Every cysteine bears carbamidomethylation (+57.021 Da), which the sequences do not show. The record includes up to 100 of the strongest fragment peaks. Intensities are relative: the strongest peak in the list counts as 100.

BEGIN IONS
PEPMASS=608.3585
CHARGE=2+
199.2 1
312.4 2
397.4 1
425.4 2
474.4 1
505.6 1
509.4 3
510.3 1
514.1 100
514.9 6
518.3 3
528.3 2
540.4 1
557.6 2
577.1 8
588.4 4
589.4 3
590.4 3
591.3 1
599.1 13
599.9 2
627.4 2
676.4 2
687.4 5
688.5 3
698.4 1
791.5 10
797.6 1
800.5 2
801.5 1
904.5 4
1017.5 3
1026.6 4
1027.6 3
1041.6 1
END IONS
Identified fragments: y4 at 518.3, y6 +AS at 676.4, y7 +D at 791.5, y8 +I at 904.5, y9 +L at 1017.5, y9++ at 509.4, b2 +VV at 199.2, b3 +L at 312.4, b5 +ID at 540.4, b7 +AS at 698.4, y5-NH3 at 588.4, prec-H2O++ at 599.1
Call: VVLIDASPVFR
How sure: very high, 98%
Other possibilities: nothing close
Calculated mass: 1214.7023 Da | Cleavages seen: 5 of 10 | Precursor neutral mass: 1214.702 Da | Order not fixed by the main ion series: A6-S7, P8-R11

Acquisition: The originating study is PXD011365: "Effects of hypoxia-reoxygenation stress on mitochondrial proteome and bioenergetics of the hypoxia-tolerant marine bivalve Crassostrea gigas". This one is from Magallana gigas. The sample: material: gill mitochondria; extract: phosphoprotein-enriched mitochondrial proteins. For digestion, trypsin was used. Fragment tolerance: 0.5 m/z.